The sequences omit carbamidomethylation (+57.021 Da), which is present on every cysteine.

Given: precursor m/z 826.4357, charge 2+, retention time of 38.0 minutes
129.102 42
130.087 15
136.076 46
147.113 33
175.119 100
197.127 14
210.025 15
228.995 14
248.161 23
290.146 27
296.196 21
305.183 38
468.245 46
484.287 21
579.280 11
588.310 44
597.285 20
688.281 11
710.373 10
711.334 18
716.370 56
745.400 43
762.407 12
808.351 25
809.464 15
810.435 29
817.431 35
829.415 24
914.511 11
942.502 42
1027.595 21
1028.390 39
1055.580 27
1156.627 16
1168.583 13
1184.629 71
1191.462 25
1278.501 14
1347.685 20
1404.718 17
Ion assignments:
  147.113 y1 +K
  248.161 y2 +T
  305.183 y3 +G
  468.245 y4 +Y
  597.285 y5 +E
  710.373 y6 +I
  1168.583 y11
  484.287 b4
  829.415 b8
  942.502 b9 +L
  1055.580 b10 +I
  1184.629 b11 +E
  1347.685 b12 +Y
  1404.718 b13 +G
  129.102 y1-H2O
  130.087 y1-NH3
  579.280 y5-H2O
  914.511 a9
  1027.595 a10
  1156.627 a11
  817.431 precursor-H2O++
  136.076 imm(Y)
Peptide candidates:
- LRVDSSNGLIEYGTK	0.99
Share of listed intensity explained: 54%
Cleavages seen: 8 of 14

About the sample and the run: Experimental condition: organism: Metallosphaera javensis; material: whole cells; treatment: none (host monoculture). Digestion was done with trypsin. Instrument and fragmentation method: Orbitrap Exploris 480, HCD.